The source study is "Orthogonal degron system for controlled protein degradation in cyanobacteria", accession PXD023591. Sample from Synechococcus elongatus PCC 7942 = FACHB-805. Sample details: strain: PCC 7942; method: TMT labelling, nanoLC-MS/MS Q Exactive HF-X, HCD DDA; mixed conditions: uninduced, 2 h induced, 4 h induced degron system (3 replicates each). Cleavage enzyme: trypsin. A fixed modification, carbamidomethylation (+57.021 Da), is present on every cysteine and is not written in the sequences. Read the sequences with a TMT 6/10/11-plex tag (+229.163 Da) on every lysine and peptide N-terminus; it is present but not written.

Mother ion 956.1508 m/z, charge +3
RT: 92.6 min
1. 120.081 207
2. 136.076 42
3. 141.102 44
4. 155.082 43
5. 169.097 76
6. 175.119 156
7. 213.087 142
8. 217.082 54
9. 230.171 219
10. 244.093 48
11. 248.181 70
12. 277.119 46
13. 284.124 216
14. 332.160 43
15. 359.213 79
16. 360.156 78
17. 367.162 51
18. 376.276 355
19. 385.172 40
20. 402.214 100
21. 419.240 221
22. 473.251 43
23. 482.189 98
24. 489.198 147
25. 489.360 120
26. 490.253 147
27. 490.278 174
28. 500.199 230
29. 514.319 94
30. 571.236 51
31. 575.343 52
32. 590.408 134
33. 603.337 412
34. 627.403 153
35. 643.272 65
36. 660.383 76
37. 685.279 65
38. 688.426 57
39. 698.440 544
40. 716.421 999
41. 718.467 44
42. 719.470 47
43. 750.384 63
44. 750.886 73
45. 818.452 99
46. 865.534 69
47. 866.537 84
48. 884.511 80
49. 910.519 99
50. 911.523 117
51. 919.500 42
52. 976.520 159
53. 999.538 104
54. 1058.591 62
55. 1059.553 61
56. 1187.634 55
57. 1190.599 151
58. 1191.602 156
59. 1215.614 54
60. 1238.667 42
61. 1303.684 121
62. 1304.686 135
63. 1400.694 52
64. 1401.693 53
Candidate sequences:
- EMLLPADTDANVIM[+15.9949]MGTGTGIAPFR, 55%
- EMLLPADTDANVIMM[+15.9949]GTGTGIAPFR, 45%
Localization is not certain.
Protein match: Ferredoxin--NADP reductase (Synpcc7942_0978, Q31PL1); Organism: Synechococcus elongatus
What each peak is (first sequence):
m/z 120.081: F immonium
m/z 141.102: internal PA-CO
m/z 169.097: internal PA
m/z 175.119: y1+
m/z 217.082: internal DT
m/z 230.171: tag ion
m/z 284.124: internal PAD
m/z 359.213: b1+
m/z 385.172: internal PADT
m/z 402.214: y3-NH3+
m/z 419.240: y3+
m/z 473.251: y4-NH3+
m/z 490.253: b2+
m/z 490.278: y4+
m/z 500.199: internal PADTD
m/z 571.236: internal PADTDA
m/z 575.343: a3+
m/z 603.337: b3+
m/z 660.383: y6+
m/z 688.426: a4+
m/z 716.421: b4+
m/z 818.452: y8+
m/z 884.511: b6+
m/z 919.500: y9+
m/z 976.520: y10+
m/z 999.538: b7+
m/z 1190.599: y12-CH4SO+
m/z 1191.602: y12-CH4SO+ M+1
m/z 1215.614: b9+
m/z 1303.684: y13-CH4SO+
m/z 1304.686: y13-CH4SO+ M+1
m/z 1400.694: b11+
m/z 1401.693: b11+ M+1
Further peaks fit a co-eluting peptide: VGQLAPDFEATAVVDQEFQTIK (3+, m/z 955.52): y1+ 376.276, y2+ 489.360, b3+ 514.319, y3+ 590.408, b4+ 627.403, b5+ 698.440, y4+ 718.467, y5+ 865.534, b7+ 910.519